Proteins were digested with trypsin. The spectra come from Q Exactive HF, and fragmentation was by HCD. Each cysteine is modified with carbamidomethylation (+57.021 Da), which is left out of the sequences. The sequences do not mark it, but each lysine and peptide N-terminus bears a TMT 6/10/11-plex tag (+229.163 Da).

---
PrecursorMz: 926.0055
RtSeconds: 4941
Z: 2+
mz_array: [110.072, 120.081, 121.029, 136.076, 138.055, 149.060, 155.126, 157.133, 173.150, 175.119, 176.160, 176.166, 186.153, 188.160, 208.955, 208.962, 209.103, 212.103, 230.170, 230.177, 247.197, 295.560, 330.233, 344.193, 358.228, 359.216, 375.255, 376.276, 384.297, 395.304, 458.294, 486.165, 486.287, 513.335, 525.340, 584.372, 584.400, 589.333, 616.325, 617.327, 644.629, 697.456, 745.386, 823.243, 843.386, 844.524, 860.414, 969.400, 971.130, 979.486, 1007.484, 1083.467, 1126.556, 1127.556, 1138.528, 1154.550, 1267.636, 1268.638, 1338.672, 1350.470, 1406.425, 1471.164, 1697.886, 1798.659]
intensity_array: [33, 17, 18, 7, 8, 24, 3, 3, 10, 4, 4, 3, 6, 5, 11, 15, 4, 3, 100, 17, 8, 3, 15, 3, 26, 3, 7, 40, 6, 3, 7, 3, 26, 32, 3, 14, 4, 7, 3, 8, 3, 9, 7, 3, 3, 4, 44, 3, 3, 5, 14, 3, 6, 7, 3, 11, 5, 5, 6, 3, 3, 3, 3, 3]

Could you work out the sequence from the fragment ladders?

Converting the precursor at m/z 926.0055 (2+) to neutral mass gives 1849.996 Da.

In the y series, reading runs from the C-terminus and begins at water plus a proton (19.018):
y1 376.276: +357.258 = K(+229.16)
y2 513.335: +137.059 = H
y3 584.372: +71.037 = A
y4 697.456: +113.084 = L/I
y5 844.524: +147.068 = F
Step from the final y ion to the whole peptide (MH+): 1006.48 = an unassigned stretch

With a proton (1.007) as the starting point, the b ladder from the N-terminus reads:
b1 358.228: +357.221 = Q with the terminal +229.16
b2 486.287: +128.059 = Q
b3 617.327: +131.040 = M
b4 745.386: +128.059 = Q
b5 860.414: +115.028 = D
b6 1007.484: +147.070 = F
b7 1154.550: +147.066 = F
b8 1267.636: +113.086 = L/I
b9 1338.672: +71.036 = A
Interval from the last b ion to the full peptide (MH+ less H2O): 494.32 = a gap, perhaps H + K(+229.16)

Sequence matched: QQMQDFFLAHK (theoretical mass 1849.991 Da). Telling L from I takes more than these masses.

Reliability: very strong, 99%
Assignments: 230.170 [tag ion], 860.414 [b(5)], 376.276 [y(1)], 110.072 [immonium H], 513.335 [y(2)], 358.228 [b(1)], 486.287 [b(2)], 120.081 [immonium F], 330.233 [a(1)], 1007.484 [b(6)], 584.372 [y(3)], 1154.550 [b(7)], 697.456 [y(4)], 617.327 [b(3)], 589.333 [a(3)], 745.386 [b(4)], 1127.556 [a(7) M+1], 458.294 [a(2)], 1126.556 [a(7)], 1338.672 [b(9)], 1268.638 [b(8) M+1], 979.486 [a(6)], 1267.636 [b(8)], 844.524 [y(5)], 209.103 [int(AH)], 843.386 [b(5)-NH3]